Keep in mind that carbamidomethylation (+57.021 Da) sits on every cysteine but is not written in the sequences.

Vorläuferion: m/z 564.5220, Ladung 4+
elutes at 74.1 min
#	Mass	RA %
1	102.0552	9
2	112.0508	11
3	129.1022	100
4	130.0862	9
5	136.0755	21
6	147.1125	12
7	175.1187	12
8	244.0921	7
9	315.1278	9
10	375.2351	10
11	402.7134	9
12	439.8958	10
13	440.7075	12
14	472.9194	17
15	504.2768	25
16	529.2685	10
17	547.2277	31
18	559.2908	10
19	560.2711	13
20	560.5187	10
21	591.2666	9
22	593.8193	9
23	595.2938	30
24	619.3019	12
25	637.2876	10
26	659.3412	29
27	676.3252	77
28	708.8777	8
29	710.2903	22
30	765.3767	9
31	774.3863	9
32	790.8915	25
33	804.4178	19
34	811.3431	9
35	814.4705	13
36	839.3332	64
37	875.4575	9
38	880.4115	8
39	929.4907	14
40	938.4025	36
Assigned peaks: 175.1187: y1 +R | 375.2351: y3 +VT | 504.2768: y4 +E | 619.3019: y5 +D | 676.3252: y6 +G | 804.4178: y7 +K | 402.7134: y7++ | 875.4575: y8 +A | 595.2938: y11++ +DQA | 659.3412: y12++ +K | 439.8958: y12+++ | 708.8777: y13++ +V | 472.9194: y13+++ | 547.2277: b4 | 710.2903: b5 +Y | 839.3332: b6 +E | 938.4025: b7 +V | 591.2666: b9++ +KD | 529.2685: y10-NH3++ | 811.3431: a6 | 560.2711: precursor-NH3++++ | 244.0921: DQ internal | 315.1278: DQA internal | 102.0552: imm E | 136.0755: imm Y | 560.5187: precursor-NH3++++ isotope
First choice: CRTEYEVKDQAAKGDEVTR (0.99)
Mods: only the fixed ones
Share of listed intensity explained: 68%
Backbone bonds with an ion: 13 of 18
From protein: Polyadenylate-binding protein-interacting protein 1 (PAIP1, Q9H074)
Protein's organism: Homo sapiens
Order not shown by the fragments: C1-E4, Q10-A11, V17-T18

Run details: Derived from Homo sapiens. The sample: material: cell line; strain: PEO1. The peptides come from proteins digested with trypsin. Tandem mass spectra were obtained by HCD.